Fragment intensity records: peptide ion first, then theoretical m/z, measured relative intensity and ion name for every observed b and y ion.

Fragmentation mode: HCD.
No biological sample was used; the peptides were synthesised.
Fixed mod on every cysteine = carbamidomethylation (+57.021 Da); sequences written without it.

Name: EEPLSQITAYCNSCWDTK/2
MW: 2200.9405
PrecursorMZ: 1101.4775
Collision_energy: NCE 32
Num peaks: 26
147.113 28 y1
248.160 43 y2
259.092 79 b2
356.145 48 b3
363.187 22 y3
469.229 14 b4
549.267 48 y4
556.261 21 b5
684.320 12 b6
709.297 16 y5
796.329 17 y6
797.404 32 b7
898.452 22 b8
910.372 15 y7
969.489 5 b9
972.435 85 y16++
1070.403 75 y8
1132.552 6 b10
1233.466 100 y9
1304.503 26 y10
1405.551 67 y11
1518.635 22 y12
1646.694 1 y13
1733.726 31 y14
1943.863 2 y16
1954.795 1 b16

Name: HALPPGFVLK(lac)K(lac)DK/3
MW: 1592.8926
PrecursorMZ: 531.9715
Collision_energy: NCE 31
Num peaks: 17
147.113 100 y1
209.103 8 b2
210.124 1 b4++
258.650 2 b5++
287.161 3 b6++
322.187 8 b3
360.695 2 b7++
388.232 9 y5++
437.766 5 y6++
462.256 28 y3
573.314 35 b6
662.372 36 y4
720.383 38 b7
775.456 20 y5
819.451 8 b8
1021.593 1 y7
1078.614 7 y8

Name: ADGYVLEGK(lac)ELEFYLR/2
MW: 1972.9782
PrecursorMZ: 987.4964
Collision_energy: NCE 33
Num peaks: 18
175.119 21 y1
187.071 6 b2
244.093 28 b3
288.203 8 y2
407.156 24 b4
451.266 13 y3
506.225 10 b5
598.335 28 y4
619.309 2 b6
727.377 14 y5
840.461 21 y6
969.504 27 y7
1169.620 16 y8
1226.642 100 y9
1355.684 71 y10
1468.768 78 y11
1567.837 22 y12
1730.900 3 y13

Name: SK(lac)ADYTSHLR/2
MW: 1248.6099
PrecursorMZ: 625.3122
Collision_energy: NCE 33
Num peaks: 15
175.119 10 y1
288.155 36 b2
288.203 5 y2
359.193 11 b3
425.262 5 y3
446.220 1 y7++
474.219 3 b4
481.738 2 y8++
512.294 10 y4
581.796 4 y9++
613.342 18 y5
637.283 1 b5
776.405 30 y6
891.432 42 y7
962.469 100 y8

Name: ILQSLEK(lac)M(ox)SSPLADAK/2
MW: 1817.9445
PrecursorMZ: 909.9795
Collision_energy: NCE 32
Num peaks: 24
147.113 57 y1
218.150 46 y2
227.175 58 b2
333.177 68 y3
355.234 38 b3
404.214 66 y4
442.266 22 b4
516.276 16 b8++
568.287 12 y10++
614.351 100 y6
684.393 2 b6
689.350 4 y12++
701.383 27 y7
708.376 12 b12++
788.415 36 y8
796.895 11 y14++
853.438 5 y15++
884.509 7 b7
935.450 51 y9
1135.566 44 y10
1205.608 4 b10
1264.609 82 y11
1377.693 12 y12
1464.725 30 y13

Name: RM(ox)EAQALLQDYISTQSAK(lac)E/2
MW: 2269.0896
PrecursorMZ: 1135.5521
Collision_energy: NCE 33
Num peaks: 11
348.177 100 y2
586.790 20 b10++
632.282 13 b5
634.304 10 y5
703.319 15 b6
816.403 47 b7
929.487 28 b8
1057.546 25 b9
1172.573 38 b10
1335.636 22 b11
1448.720 32 b12